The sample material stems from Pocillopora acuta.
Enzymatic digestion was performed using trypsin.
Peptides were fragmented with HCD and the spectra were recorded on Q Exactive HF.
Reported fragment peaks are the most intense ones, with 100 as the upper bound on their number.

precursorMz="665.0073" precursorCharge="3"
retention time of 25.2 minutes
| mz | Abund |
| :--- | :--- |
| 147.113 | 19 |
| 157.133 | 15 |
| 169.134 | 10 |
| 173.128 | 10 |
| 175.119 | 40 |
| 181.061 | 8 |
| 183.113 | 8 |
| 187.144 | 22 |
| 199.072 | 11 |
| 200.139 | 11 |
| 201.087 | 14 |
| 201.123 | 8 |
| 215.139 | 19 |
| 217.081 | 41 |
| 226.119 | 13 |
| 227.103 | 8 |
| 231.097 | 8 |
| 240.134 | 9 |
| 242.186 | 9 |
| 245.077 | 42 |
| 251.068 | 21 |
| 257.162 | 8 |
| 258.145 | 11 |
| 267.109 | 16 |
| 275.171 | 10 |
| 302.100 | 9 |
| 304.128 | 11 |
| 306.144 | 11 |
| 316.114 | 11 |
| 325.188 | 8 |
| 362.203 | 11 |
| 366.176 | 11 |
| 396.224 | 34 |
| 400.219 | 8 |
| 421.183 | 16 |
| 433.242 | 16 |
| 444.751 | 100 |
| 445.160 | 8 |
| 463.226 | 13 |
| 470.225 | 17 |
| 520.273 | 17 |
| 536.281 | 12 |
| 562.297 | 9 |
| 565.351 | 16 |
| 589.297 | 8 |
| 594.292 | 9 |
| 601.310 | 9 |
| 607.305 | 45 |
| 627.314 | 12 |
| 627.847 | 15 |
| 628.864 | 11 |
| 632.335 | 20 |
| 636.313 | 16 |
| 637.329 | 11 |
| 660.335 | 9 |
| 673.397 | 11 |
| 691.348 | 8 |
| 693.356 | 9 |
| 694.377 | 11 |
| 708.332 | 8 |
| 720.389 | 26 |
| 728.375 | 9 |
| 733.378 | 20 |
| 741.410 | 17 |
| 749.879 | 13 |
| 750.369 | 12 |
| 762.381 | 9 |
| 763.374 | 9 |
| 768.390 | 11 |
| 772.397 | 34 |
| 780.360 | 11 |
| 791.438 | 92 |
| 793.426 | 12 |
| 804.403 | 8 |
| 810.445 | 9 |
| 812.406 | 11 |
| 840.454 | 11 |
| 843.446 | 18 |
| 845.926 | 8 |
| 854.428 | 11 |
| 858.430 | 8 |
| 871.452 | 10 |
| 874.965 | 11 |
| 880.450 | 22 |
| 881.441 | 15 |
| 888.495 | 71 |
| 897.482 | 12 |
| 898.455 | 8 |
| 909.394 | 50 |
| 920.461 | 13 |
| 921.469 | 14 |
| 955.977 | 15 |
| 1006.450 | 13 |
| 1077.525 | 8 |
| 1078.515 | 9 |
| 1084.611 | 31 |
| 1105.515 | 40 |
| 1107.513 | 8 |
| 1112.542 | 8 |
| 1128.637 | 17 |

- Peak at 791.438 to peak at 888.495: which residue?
  Gap of 97.057 observed, consistent with residue mass 97.053 for proline (P).

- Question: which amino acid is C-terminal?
  R (arginine).

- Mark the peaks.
  y1 (175.119), a2 (217.081), b2 (245.077), b3 (316.114), internal VHE (366.176), y6^2 (396.224), y7^2 (444.751), b4 (445.160), internal VHEP (463.226), internal EVKY (520.273), y4 (565.351), y5 (694.377), b7 (780.360), y6 (791.438), y7-NH3 (871.452), y15^2 (874.965), y7 (888.495), b8 (909.394), b9 (1006.450), a10 (1077.525), y9 (1084.611), b10 (1105.515)

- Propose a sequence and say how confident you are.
  DEAEVVHEPVPPEVKYR (0.99)

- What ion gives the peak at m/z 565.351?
  The peak at m/z 565.351 comes from y4, that is, the last 4 residues (VKYR), charge 1+.

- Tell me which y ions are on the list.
  y1, y4, y5, y6, y7, y9 and y15.

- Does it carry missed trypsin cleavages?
  It contains 1, located after K15.

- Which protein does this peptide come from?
  Uncharacterized protein (pdam_00020651, A0A3M6V5A1, Pocillopora damicornis), residues 76 to 92 (other genes whose proteins hold it: 1).